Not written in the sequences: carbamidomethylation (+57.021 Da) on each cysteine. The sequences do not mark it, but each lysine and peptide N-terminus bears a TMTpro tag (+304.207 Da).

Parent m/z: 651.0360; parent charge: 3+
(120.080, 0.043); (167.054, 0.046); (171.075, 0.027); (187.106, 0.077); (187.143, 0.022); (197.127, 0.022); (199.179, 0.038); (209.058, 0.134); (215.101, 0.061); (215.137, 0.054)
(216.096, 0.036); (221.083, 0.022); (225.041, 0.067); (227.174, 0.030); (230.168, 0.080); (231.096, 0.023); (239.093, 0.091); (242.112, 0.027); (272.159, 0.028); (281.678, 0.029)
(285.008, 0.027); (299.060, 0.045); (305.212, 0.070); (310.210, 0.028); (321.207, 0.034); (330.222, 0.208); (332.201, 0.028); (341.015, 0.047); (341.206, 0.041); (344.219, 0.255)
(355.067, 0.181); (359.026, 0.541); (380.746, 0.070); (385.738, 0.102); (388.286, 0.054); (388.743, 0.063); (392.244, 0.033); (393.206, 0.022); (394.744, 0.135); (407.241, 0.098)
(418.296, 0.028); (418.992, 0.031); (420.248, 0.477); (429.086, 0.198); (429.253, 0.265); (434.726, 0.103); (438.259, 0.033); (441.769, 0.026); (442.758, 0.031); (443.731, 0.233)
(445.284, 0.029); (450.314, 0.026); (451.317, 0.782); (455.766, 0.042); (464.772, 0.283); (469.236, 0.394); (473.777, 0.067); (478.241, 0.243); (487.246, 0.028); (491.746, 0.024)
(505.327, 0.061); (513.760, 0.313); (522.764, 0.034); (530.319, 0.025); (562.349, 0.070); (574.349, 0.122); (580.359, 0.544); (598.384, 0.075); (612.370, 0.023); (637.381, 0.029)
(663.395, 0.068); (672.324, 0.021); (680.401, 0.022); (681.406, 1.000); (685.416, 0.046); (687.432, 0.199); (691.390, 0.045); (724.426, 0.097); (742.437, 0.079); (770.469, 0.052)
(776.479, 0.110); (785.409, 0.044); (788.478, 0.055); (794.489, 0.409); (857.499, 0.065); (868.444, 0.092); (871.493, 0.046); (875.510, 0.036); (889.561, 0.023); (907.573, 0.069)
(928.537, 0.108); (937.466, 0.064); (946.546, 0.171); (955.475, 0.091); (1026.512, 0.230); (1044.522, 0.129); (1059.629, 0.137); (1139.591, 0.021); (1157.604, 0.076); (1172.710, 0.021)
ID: SIS(ph)LTSALLTEK 65%; SIS(ph)ITSALLTEK 30%
I/L variants: identical fragment masses.
Precursor neutral mass: 1950.086 Da
Ions assigned, taking the likeliest candidate:
- 451.317: y1+
- 580.359: y2+
- 681.406: y3+
- 341.206: y3++
- 794.489: y4+
- 907.573: y5+
- 392.244: b1+
- 505.327: b2+
- 672.324: b3+
- 785.409: b4+
- 1044.522: b7+
- 1157.604: b8+
- 562.349: y2-H2O+
- 281.678: y2-H2O++
- 663.395: y3-H2O+
- 332.201: y3-H2O++
- 776.479: y4-H2O+
- 388.743: y4-H2O++
- 889.561: y5-H2O+
- 445.284: y5-H2O++
- 574.349: b3-H3PO4+
- 687.432: b4-H3PO4+
- 788.478: b5-H3PO4+
- 868.444: b5-H2O+
- 875.510: b6-H3PO4+
- 955.475: b6-H2O+
- 946.546: b7-H3PO4+
- 1026.512: b7-H2O+
- 1059.629: b8-H3PO4+
- 1139.591: b8-H2O+
- 1172.710: b9-H3PO4+
- 187.143: internal-LT-CO
- 197.127: internal-LT-H2O
- 199.179: internal-LL-CO
- 215.137: internal-LT
- 227.174: internal-LL
- 231.096: internal-TE
- 272.159: internal-SAL
- 305.212: tag ion

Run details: Experimental condition: fraction: 6. The sample was digested using trypsin. Fragmentation used: HCD.